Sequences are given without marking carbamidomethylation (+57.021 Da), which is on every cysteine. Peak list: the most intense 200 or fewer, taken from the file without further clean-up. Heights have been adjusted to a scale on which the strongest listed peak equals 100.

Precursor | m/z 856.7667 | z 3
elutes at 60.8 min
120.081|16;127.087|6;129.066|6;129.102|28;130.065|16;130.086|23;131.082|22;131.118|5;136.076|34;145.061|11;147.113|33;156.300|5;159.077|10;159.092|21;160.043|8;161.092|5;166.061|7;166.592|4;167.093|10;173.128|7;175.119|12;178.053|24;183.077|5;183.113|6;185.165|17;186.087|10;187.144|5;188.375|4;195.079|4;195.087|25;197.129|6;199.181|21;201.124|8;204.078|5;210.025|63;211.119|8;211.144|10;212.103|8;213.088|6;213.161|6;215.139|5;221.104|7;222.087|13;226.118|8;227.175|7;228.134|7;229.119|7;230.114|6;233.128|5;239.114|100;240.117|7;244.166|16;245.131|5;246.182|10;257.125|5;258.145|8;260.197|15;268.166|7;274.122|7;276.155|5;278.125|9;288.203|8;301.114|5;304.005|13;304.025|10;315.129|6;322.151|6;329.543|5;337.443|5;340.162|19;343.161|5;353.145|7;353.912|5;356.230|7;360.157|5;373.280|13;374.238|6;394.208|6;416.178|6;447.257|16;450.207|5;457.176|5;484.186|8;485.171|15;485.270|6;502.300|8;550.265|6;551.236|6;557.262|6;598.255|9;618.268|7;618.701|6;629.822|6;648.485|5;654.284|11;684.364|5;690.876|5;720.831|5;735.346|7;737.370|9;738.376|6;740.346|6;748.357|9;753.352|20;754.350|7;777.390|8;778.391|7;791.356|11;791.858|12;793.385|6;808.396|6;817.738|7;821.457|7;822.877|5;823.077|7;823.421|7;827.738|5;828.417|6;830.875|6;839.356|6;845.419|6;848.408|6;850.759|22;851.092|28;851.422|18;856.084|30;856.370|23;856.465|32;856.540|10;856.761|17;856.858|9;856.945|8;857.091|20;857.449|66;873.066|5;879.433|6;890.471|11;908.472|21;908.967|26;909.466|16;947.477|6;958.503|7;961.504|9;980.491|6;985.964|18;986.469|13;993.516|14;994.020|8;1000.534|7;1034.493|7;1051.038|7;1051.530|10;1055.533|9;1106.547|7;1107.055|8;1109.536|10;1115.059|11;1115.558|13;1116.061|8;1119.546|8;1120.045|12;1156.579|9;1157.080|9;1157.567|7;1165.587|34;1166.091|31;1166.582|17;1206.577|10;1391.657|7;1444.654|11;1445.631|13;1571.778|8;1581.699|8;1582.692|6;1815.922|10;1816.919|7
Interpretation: THTQDAVPLTLGQEFSGYVQQVK plus a sodium ion in place of a proton (+21.982 Da), site not determined, good
Species: Homo sapiens; Measured neutral mass: 2567.278 Da
Peaks accounted for: 120.081: immonium F, 129.102: y1-H2O, 130.086: y1-NH3, 136.076: immonium Y, 147.113: y1, 211.119: a2, 221.104: b2-H2O, 239.114: b2, 240.117: b2+i, 246.182: y2, 268.166: AVP internal, 315.129: QDA internal, 322.151: b3-H2O, 340.162: b3, 356.230: y3-H2O, 374.238: y3, 416.178: TQDA internal, 450.207: b4-H2O, 485.270: y4-NH3, 502.300: y4, 654.284: b6, 735.346: b7-H2O, 748.357: b14-H2O^2, 753.352: b7, 754.350: b7+i, 777.390: y21^3, 821.457: y7, 823.077: y22^3, 850.759: parent-H2O^3, 851.092: parent-H2O^3+i, 851.422: parent-H2O^3+2i, 856.761: parent^3, 857.091: parent^3+i, 890.471: y8-H2O, 908.472: y8, 993.516: y18^2, 994.020: y18^2+i, 1051.038: y19^2, 1106.547: y20-NH3^2, 1107.055: y20-NH3^2+i, 1115.059: y20^2, 1115.558: y20^2+i, 1116.061: y20^2+2i, 1156.579: y21-H2O^2, 1157.080: y21-H2O^2+i, 1165.587: y21^2, 1166.091: y21^2+i, 1166.582: y21^2+2i, 1206.577: y10, 1391.657: y12, 1815.922: y16, 1816.919: y16+i

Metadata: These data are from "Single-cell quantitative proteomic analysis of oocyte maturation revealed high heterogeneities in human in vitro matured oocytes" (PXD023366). Origin (species): Homo sapiens. The sample: material: oocyte (single cell); time: metaphase II; treatment: in vitro maturation. Peptides were produced with trypsin as the protease. Note that the data were acquired on Q Exactive HF with HCD fragmentation.